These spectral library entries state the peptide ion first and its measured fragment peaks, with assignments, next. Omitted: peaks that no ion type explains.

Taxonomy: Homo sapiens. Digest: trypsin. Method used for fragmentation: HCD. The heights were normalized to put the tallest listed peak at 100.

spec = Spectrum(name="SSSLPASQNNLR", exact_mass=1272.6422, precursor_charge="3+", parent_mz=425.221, peaks={141.10: (7, "internal-PA-CO"), 147.08: (32, "a2"), 169.10: (12, "internal-PA"), 173.13: (17, "internal-SL-CO"), 175.07: (34, "b2"), 175.12: (13, "y1"), 198.09: (5, "internal-SQ-H2O"), 201.12: (14, "internal-SL"), 216.10: (10, "internal-SQ"), 238.12: (6, "internal-PAS-H2O"), 244.09: (24, "b3-H2O"), 256.13: (8, "internal-PAS"), 262.10: (11, "b3"), 288.20: (13, "y2"), 314.17: (5, "y5-NH3^2"), 322.68: (7, "y5^2"), 347.19: (6, "a4"), 357.18: (24, "b4-H2O"), 366.19: (13, "y6^2"), 375.19: (19, "b4"), 384.19: (5, "internal-PASQ"), 402.25: (21, "y3"), 441.23: (36, "y8-H2O^2"), 441.73: (36, "y8-NH3^2"), 450.24: (94, "y8^2"), 454.23: (8, "b5-H2O"), 472.24: (18, "b5"), 499.27: (9, "y4-NH3"), 506.78: (6, "y9^2"), 516.29: (100, "y4"), 525.27: (10, "b6-H2O"), 543.28: (12, "b6"), 612.30: (5, "b7-H2O"), 627.32: (21, "y5-NH3"), 644.35: (33, "y5"), 713.37: (6, "y6-H2O"), 714.36: (17, "y6-NH3"), 731.38: (33, "y6"), 785.40: (6, "y7-NH3"), 802.42: (11, "y7"), 881.46: (7, "y8-H2O"), 899.47: (15, "y8")})
How sure: very high

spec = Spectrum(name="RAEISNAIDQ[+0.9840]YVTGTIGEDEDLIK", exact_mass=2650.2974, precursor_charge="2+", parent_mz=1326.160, peaks={260.20: (19, "y2"), 360.10: (8, "internal-DED"), 373.28: (39, "y3"), 470.27: (13, "b4"), 488.31: (20, "y4"), 617.35: (43, "y5"), 732.39: (27, "y6"), 827.47: (8, "a8"), 855.48: (34, "b8"), 918.44: (48, "y8"), 970.50: (100, "b9"), 1031.51: (19, "y9"), 1099.54: (46, "b10"), 1139.54: (8, "y21-NH3^2"), 1189.59: (34, "y11"), 1244.60: (15, "b11-H2O"), 1262.60: (42, "b11"), 1290.64: (45, "y12"), 1361.68: (70, "b12"), 1389.69: (9, "y13"), 1462.72: (34, "b13"), 1519.73: (13, "b14"), 1552.77: (8, "y14"), 1602.77: (8, "b15-H2O"), 1620.79: (18, "b15"), 1663.80: (8, "y15-H2O"), 1681.81: (55, "y15"), 1733.87: (42, "b16"), 1790.88: (8, "b17"), 1919.92: (25, "b18"), 2034.97: (43, "b19"), 2279.05: (37, "b21"), 2392.12: (15, "b22")})
How sure: very high